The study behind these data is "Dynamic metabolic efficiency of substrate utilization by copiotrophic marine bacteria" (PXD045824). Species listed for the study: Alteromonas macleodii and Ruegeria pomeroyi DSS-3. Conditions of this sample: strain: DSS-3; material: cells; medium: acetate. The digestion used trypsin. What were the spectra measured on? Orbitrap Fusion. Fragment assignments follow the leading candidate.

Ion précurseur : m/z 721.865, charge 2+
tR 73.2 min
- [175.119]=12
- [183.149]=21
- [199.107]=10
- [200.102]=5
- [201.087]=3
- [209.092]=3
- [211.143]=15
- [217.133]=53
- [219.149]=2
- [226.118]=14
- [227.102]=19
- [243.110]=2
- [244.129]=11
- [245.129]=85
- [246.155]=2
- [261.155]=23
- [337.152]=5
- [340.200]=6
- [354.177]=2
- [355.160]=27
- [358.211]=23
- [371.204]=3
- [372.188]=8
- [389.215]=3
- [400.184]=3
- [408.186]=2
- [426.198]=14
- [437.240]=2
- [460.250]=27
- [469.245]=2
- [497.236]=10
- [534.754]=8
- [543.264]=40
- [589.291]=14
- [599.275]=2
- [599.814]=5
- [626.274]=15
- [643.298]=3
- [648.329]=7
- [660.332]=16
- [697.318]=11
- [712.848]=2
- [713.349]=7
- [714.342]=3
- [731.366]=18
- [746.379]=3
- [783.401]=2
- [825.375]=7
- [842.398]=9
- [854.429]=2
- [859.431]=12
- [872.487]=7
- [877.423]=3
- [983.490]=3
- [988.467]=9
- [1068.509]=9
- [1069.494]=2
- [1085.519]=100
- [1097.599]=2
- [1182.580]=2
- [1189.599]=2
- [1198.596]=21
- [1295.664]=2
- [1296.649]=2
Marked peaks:
y2: 261.155
y3: 389.215
y4: 460.250
y5: 589.291
y6: 660.332
y7: 731.366
y8: 859.431
y9: 988.467
y10: 1085.519
y10++: 543.264
y11: 1198.596
y11++: 599.814
y12: 1295.664
y12++: 648.329
b2: 245.129
b3: 358.211
b7: 783.401
b8: 854.429
b9: 983.490
b11: 1182.580
y2-NH3: 244.129
y3-H2O: 371.204
y3-NH3: 372.188
y6-NH3: 643.298
y7-NH3: 714.342
y8-NH3: 842.398
y10-NH3: 1068.509
y10-NH3++: 534.754
b3-H2O: 340.200
a2: 217.133
prec-H2O++: 712.848
prec-NH3++: 713.349
internal-PL-CO: 183.149
internal-PE-CO: 199.107
internal-QA: 200.102
internal-AE: 201.087
internal-PE-H2O: 209.092
internal-PL: 211.143
internal-PE: 227.102
internal-QN: 243.110
internal-PEQ-H2O: 337.152
internal-PEQ: 355.160
internal-EQAA: 400.184
internal-PEQA: 426.198
internal-PLPE: 437.240
internal-PEQAA: 497.236
internal-PEQAAE: 626.274
Best candidate: FPLPEQAAEAQNK
P(correct): 99%
Modifications: none
Molecular formula: C64H99N17O21
Cleavages seen: 11 of 12
From protein: Vitamin B12-dependent ribonucleotide reductase (SPO3194, Q5LNK9)
Protein's organism: Ruegeria pomeroyi
Precursor neutral mass: 1441.715 Da
Stretches of unproven order: N12-K13